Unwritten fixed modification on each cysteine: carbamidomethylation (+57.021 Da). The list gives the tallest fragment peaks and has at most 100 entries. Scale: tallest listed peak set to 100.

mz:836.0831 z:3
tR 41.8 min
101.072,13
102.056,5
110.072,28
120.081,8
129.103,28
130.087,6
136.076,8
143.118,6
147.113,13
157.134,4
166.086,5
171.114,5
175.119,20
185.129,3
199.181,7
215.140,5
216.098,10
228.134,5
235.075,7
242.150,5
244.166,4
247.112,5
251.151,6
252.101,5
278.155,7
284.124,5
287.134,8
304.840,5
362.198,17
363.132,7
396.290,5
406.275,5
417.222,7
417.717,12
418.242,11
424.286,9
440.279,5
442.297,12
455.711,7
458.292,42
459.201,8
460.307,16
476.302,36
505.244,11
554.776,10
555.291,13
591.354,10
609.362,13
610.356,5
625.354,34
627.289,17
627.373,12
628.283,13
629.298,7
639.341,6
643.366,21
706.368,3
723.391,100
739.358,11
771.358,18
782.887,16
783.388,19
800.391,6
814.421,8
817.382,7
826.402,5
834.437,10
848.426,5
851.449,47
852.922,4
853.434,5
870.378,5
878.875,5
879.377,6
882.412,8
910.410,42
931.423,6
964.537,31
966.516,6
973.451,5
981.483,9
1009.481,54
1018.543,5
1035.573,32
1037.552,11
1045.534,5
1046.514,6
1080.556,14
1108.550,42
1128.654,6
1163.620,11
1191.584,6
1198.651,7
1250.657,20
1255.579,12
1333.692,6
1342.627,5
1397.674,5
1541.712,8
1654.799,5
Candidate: [Carbamyl]-MERPAPGEVVM[Oxidation]SQAIQPAHATAR
Conf.: high, 95%
Modified residues: carbamylation on the N-terminus and oxidation on M11
Formula: C104H172N34O34S2
Intensity explained: 35%
Bond coverage: 11 of 22
Protein match: Acetyl-coenzyme A thioesterase (ACOT12, Q8WYK0)
Taxon: Homo sapiens
Measured neutral mass: 2505.227 Da
Order taken from the database: M1-A5, P6-V10, P17-A18, A20-A22
Fragment assignments:
y1: 175.12
y4: 418.24
y5: 555.29
y5^2+: 278.16
y7: 723.39
y7^2+: 362.20
y8: 851.45
y9: 964.54
y10: 1035.57
y11: 1163.62
y12: 1250.66
y13: 1397.67
b5: 628.28
y7-NH3: 706.37
y8-NH3: 834.44
y8-H2O^2+: 417.22
y8-NH3^2+: 417.72
y10-NH3: 1018.54
y13-CH4SO: 1333.69
internal PGE: 284.12
internal SQA: 287.13
internal M[Oxidation]SQ: 363.13
internal PGEVVM[Oxidation]: 629.30
Imm-Q: 101.07
Imm-E: 102.06
Imm-H: 110.07

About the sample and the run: This sample is of Homo sapiens origin. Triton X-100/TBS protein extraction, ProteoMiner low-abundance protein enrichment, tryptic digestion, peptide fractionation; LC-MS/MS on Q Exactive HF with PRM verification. Conditions of this sample: material: liver tissue; method: LC-MS/MS, Q Exactive HF. Protein cleavage by trypsin. Acquired with HCD fragmentation.